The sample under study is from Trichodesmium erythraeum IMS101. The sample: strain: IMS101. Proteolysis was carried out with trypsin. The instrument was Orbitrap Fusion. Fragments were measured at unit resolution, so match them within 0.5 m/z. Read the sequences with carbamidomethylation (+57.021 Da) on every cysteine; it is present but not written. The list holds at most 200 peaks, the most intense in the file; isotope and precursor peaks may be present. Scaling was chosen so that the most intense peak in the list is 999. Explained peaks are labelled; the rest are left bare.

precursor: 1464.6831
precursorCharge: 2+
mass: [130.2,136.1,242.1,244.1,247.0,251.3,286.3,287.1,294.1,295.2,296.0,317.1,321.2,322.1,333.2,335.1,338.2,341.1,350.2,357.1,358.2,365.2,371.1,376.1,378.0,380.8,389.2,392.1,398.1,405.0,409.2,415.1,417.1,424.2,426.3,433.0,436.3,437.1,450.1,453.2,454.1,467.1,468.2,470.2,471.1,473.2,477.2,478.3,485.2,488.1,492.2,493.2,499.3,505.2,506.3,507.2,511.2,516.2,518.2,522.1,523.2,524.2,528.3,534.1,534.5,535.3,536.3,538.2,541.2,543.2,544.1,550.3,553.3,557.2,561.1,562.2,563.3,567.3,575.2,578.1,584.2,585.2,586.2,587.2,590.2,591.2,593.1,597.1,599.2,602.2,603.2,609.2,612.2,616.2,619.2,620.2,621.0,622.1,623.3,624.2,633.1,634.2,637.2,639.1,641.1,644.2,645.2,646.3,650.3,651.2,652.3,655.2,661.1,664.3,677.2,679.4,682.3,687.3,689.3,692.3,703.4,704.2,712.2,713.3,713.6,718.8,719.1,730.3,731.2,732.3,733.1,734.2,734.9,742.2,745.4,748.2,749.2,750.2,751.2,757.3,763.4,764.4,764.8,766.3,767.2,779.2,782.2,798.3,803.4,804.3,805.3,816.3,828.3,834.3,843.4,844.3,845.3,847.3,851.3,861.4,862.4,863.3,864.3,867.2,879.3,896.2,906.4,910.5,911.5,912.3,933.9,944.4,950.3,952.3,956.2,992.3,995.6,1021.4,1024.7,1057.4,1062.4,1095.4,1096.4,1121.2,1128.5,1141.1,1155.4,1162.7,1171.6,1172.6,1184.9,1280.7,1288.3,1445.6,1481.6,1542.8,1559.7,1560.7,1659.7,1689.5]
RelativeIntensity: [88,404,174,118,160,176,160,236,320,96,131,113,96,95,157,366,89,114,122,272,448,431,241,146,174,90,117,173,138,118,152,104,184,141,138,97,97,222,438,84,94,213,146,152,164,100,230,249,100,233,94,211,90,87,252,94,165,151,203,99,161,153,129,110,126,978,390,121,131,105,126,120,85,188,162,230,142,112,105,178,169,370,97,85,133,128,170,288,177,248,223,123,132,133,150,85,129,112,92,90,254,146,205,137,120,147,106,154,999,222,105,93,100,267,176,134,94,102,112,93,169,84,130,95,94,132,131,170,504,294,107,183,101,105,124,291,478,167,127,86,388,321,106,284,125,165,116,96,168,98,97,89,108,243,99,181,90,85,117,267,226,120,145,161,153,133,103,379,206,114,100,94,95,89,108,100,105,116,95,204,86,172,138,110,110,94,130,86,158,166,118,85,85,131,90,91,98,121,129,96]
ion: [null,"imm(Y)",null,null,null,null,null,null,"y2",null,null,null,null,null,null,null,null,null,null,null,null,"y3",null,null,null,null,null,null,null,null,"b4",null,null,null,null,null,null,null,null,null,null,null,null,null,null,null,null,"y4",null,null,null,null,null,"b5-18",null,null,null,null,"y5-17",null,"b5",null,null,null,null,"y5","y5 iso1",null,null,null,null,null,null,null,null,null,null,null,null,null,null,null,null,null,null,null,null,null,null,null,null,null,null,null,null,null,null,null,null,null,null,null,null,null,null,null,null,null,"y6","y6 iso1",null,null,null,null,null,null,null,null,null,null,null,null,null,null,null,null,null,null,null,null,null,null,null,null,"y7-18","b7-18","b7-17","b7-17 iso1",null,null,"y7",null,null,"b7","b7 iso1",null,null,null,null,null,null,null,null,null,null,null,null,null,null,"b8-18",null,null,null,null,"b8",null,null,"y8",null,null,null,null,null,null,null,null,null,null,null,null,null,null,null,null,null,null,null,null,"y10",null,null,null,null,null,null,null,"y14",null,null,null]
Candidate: STYGNDQILDYVDGTDNFFLDGLAFK
P(correct): 98%
Molecular formula: C133H190N30O45
Precursor error: +0.5 ppm
Cleavages seen: 13 of 25
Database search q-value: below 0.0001
Source protein: Periplasmic protein TonB links inner and outer membranes-like (Tery_2593, Q111N4)
Location: 629-654
Species: Trichodesmium erythraeum
Precursor neutral mass: 2927.352 Da
Residues the ladder does not order: S1-G4, D6-Q7, L9-V12, D13-D16, N17-F18, F25-K26